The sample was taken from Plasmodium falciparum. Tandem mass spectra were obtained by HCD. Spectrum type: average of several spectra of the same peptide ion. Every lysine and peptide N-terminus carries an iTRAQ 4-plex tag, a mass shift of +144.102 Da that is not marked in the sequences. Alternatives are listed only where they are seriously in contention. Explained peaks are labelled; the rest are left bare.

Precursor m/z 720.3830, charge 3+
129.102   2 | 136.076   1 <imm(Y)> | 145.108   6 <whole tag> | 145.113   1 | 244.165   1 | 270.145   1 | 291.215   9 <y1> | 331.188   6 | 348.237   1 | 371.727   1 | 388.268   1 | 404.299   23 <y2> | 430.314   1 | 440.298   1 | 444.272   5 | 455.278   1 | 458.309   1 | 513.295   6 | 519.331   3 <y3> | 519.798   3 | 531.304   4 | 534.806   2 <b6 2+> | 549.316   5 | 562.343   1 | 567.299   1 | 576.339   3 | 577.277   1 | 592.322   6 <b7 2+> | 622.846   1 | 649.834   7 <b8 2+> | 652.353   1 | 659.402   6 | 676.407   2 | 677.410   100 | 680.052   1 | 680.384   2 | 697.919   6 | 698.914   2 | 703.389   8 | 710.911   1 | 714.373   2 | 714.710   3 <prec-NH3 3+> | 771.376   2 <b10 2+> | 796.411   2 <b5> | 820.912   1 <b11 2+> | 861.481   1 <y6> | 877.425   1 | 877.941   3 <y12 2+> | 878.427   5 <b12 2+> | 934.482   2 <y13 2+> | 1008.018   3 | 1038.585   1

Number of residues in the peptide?
Peptide length = 14 residues.

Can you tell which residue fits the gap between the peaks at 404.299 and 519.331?
The gap is 115.032, which matches aspartate (D), residue mass 115.027.

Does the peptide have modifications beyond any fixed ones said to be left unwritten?
None.

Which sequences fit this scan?
#1 FLYNNKDDENVDIK - near certain, 99%

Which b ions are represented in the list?
b5, b6, b7, b8, b10, b11 and b12.

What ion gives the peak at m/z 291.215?
The peak at m/z 291.215 is assigned to y1, which represents the last residue (K), charge 1+.